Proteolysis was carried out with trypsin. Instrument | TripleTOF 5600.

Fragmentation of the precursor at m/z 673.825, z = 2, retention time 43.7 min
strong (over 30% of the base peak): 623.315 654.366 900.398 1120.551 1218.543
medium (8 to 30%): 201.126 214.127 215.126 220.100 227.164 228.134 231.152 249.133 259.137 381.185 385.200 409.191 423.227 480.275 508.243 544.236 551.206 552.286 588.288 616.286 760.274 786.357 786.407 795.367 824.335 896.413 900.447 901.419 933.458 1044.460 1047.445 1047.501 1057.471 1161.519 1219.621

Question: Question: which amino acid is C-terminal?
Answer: Arginine (R).

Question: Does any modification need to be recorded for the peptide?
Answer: The answer is no.

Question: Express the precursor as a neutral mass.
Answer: Using (m/z − 1.00728) × 2, the mass is 1345.635 Da.

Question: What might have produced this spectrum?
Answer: KGNFNYAEFTR
ID confidence: almost certain

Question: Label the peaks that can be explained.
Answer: 1218.543 (y10), 623.315 (y5), 900.398 (y7), 1047.501 (y8), 1161.519 (y9), 786.357 (y6), 423.227 (y3), 552.286 (y4), 795.367 (b7), 259.137 (y2-NH3), 544.236 (b5-NH3)

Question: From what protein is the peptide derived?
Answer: EF-hand domain-containing protein (LOC110528481, A0A060WMH9), residues 151 to 161 (not unique: other genes encoding it, 1).

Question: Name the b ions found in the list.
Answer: b7.

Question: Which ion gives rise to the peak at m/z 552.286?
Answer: Ion y4 is the peak at m/z 552.286: the last 4 residues (EFTR), charge 1+.